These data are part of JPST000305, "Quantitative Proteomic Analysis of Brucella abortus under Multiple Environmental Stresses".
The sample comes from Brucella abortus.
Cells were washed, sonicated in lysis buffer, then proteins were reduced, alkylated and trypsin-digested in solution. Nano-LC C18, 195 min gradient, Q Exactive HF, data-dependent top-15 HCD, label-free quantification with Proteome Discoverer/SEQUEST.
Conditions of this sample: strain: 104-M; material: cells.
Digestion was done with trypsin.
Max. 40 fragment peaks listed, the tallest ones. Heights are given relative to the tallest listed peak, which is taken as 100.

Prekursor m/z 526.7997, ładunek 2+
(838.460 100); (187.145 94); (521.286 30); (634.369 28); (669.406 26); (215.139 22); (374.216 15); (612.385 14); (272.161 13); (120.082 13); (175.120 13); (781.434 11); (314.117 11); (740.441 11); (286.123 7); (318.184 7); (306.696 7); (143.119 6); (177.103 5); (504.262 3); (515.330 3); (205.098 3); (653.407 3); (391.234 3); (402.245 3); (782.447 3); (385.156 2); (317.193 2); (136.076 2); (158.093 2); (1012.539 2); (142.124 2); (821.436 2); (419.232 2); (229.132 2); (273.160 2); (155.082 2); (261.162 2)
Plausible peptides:
  TLGFLFGAAR - 99%
PTMs: none | Formula: C50H77N13O12 | Calculated monoisotopic mass: 1051.5815 Da | Mass error: +3.2 ppm | Bond coverage: 7 of 9 | Protein's organism: Brucella abortus | Order not fixed by the main ion series: T1-L2
Ion assignments: y8 at 838.460, a2 at 187.145, y5 at 521.286, y6 at 634.369, b2 at 215.139, y4 at 374.216, b3 at 272.161, F immonium at 120.082, y1 at 175.120, y7 at 781.434, internal LGF at 318.184, internal GF-CO at 177.103, y5-NH3 at 504.262, internal GF at 205.098, a4 at 391.234, y3 at 317.193, y1-NH3 at 158.093, y8-NH3 at 821.436, b4 at 419.232, y2-NH3 at 229.132, internal FL at 261.162